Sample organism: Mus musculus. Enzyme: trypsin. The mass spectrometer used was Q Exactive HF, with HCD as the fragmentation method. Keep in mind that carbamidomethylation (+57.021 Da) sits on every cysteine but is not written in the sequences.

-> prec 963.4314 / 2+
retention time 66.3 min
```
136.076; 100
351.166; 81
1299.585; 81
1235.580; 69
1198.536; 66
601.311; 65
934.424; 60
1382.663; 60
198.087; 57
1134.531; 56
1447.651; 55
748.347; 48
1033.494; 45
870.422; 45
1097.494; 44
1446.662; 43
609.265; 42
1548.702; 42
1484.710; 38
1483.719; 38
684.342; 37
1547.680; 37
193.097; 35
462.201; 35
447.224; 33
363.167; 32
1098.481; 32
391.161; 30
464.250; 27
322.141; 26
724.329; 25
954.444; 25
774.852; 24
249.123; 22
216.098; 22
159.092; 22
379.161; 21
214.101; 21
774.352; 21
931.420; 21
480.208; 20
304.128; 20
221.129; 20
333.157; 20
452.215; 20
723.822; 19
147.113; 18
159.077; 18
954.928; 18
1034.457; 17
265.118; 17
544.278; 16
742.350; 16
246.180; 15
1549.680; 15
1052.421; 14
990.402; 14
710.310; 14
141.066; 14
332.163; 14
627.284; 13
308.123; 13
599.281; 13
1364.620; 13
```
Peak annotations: 147.113 y1+ +K; 246.180 y2+ +V; 464.250 y3+ +W(+31.99); 601.311 y4+ +H; 748.347 y5+ +M(+15.99); 934.424 y6+ +W; 1097.494 y7+ +Y; 1198.536 y8+ +T; 1299.585 y9+ +T; 1446.662 y10+ +F; 723.822 y10++; 1547.680 y11+ +T; 774.352 y11++; 159.077 b2+ +AS; 216.098 b3+ +G; 379.161 b4+ +Y; 480.208 b5+ +T; 627.284 b6+ +F; 447.224 y3-NH3+; 684.342 y5-CH4SO+; 870.422 y6-CH4SO+; 1033.494 y7-CH4SO+; 1134.531 y8-CH4SO+; 1235.580 y9-CH4SO+; 742.350 y11-CH4SO++; 141.066 b2-H2O+; 198.087 b3-H2O+; 462.201 b5-H2O+; 609.265 b6-H2O+; 710.310 b7-H2O+; 351.166 a4+; 452.215 a5+; 599.281 a6+; 954.928 prec-NH3++; 221.129 internal TF-CO; 249.123 internal TF; 265.118 internal YT; 304.128 internal GYT-H2O; 308.123 internal SGY; 322.141 internal GYT; 136.076 immonium Y; 159.092 immonium W; 724.329 y10++ isotope; 774.852 y11++ isotope
Best match: ASGYTFTTYWM(+15.99)HW(+31.99)VK (highly likely)
Modifications: oxidation on M11 and dioxidation on W13 | Theoretical neutral mass: 1924.8454 Da | Precursor error: +1.5 ppm | Share of listed intensity explained: 73% | Backbone bonds with an ion: 13 of 14 | From protein: ScFv 6H8 protein (scFv 6H8, Q7TQM2) | Residues: 24-38 | Observed mass: 1924.848 Da | Order not shown by the fragments: A1-S2